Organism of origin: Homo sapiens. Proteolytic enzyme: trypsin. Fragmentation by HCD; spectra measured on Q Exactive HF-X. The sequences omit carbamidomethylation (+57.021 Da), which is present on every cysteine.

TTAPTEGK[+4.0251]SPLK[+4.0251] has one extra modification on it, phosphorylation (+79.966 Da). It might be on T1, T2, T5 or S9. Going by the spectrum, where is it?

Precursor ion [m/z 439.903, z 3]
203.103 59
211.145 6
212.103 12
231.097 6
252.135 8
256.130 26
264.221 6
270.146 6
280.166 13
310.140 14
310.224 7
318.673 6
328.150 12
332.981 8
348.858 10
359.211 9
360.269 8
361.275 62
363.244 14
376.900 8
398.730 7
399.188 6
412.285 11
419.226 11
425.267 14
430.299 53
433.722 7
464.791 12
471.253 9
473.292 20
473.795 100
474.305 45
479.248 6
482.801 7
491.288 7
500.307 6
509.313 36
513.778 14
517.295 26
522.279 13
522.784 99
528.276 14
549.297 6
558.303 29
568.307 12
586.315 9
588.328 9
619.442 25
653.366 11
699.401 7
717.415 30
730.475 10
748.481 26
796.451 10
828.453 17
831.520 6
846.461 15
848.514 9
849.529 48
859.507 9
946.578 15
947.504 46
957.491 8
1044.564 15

The modification is located at S9, i.e. TTAPTEGK[+4.0251]S[+79.9663]PLK[+4.0251]. The observation of y4 at 528.276, y6 at 717.415 and y7 at 846.461 is consistent with S9 and inconsistent with T5. b2 at 203.103, y9++ at 522.784 and y8 at 947.504 will fit S9 but will not fit T2. A modification at S9 accounts for b2 at 203.103, y9++ at 522.784 and y8 at 947.504, whereas one at T1 does not.

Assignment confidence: almost certain
Interpreted peaks: 264.221 y2; 361.275 y3; 528.276 y4; 717.415 y6; 359.211 y6++; 846.461 y7; 947.504 y8; 1044.564 y9; 522.784 y9++; 348.858 y9+++; 558.303 y10++; 203.103 b2; 430.299 y4-H3PO4; 619.442 y6-H3PO4; 699.401 y6-H2O; 310.224 y6-H3PO4++; 748.481 y7-H3PO4; 828.453 y7-H2O; 849.529 y8-H3PO4; 425.267 y8-H3PO4++; 946.578 y9-H3PO4; 473.795 y9-H3PO4++; 513.778 y9-H2O++; 509.313 y10-H3PO4++; 549.297 y10-H2O++; 256.130 b3-H2O; 211.145 int. PL; 231.097 int. TE; 252.135 int. TAP-H2O; 270.146 int. TAP; 310.140 int. PTE-H2O; 328.150 int. PTE; 399.188 int. APTE; 517.295 int. PTEGK[+4.0251]